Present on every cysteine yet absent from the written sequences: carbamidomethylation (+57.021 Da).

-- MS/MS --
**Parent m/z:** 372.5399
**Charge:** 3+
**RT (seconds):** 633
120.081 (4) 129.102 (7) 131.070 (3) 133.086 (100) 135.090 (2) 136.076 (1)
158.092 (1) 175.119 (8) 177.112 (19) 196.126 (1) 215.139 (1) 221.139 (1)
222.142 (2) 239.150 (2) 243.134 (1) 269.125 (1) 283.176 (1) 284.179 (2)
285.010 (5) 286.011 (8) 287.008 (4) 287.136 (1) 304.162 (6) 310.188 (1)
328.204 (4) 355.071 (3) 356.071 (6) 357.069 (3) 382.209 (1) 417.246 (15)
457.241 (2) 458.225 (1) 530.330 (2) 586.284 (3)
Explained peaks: 175.119 y(1)+, 304.162 y(2)+, 417.246 y(3)+, 530.330 y(4)+, 457.241 b(5)+, 586.284 b(6)+, 158.092 y(1)-NH3+, 287.136 y(2)-NH3+, 239.150 b(3)-H2O+, 120.081 b(3)-H2O++, 310.188 b(4)-H2O+, 458.225 KAEE internal
Peptide: GAKAEEILER
Match confidence: almost certain, 99%
Elemental formula: C47H82N14O17
Calculated mass: 1114.5982 Da
Share of listed intensity explained: 21%
Bond coverage: 5 of 9
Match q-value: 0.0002
Protein: Large ribosomal subunit protein uL5 (RpL11, P46222)
Position in protein: 81-90
Taxon: Drosophila melanogaster
Order taken from the database: G1-E5

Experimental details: The origin of the sample is Drosophila melanogaster. Protease for the digest: trypsin. Note that the data were acquired on Orbitrap Eclipse with HCD fragmentation.